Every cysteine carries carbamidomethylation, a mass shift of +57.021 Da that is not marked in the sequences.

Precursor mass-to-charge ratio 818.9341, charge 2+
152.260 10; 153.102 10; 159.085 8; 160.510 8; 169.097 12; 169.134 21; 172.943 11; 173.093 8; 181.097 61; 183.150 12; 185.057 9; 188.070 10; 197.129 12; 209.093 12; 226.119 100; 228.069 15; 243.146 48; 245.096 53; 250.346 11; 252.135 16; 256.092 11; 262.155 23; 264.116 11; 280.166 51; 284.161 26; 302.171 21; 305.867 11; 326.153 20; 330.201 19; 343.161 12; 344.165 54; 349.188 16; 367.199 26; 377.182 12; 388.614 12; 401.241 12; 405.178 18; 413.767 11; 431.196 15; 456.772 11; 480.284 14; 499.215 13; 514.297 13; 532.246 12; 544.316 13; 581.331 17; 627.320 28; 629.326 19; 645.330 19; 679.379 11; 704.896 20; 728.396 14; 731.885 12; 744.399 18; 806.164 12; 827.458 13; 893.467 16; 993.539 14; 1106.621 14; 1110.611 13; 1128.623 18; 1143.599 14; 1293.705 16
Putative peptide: M(+15.99)PVSTIVVDSANKIF [confident]
Precursor error: -0.3 ppm
Cleavages seen: 7 of 14
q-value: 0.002
Protein: Splicing factor U2AF 65 kDa subunit (uaf-1, P90978)
Location: 280-294
Protein's organism: Caenorhabditis elegans
Observed mass: 1635.854 Da
Order not shown by the fragments: M1-P2, V8-D9, S10-F15
Peaks accounted for: 679.379 (y6) | 893.467 (y8 +VD) | 1293.705 (y12) | 245.096 (b2 +M(+15.99)P) | 344.165 (b3 +V) | 431.196 (b4 +S) | 532.246 (b5 +T) | 645.330 (b6 +I) | 744.399 (b7 +V) | 544.316 (y10-H2O++) | 181.097 (b2-CH4SO) | 280.166 (b3-CH4SO) | 326.153 (b3-H2O) | 367.199 (b4-CH4SO) | 581.331 (b6-CH4SO) | 627.320 (b6-H2O) | 284.161 (int. PVS) | 302.171 (int. STI) | 401.241 (int. VSTI)

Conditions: The sample was taken from Caenorhabditis elegans. Conditions of this sample: strain: syp-4::ha(ie29); gfp::cosa-1(meIs8); genotype: HA-tagged SYP-4, GFP-tagged COSA-1; material: meiotic nuclei from germline; time: young adult (48 hours after L1); medium: peptone-enriched nematode growth medium with E. coli OP50; treatment: bait: anti-HA antibody (SYP-4::HA); extract: anti-HA immunoprecipitation, in-gel digestion. enzyme=chymotrypsin.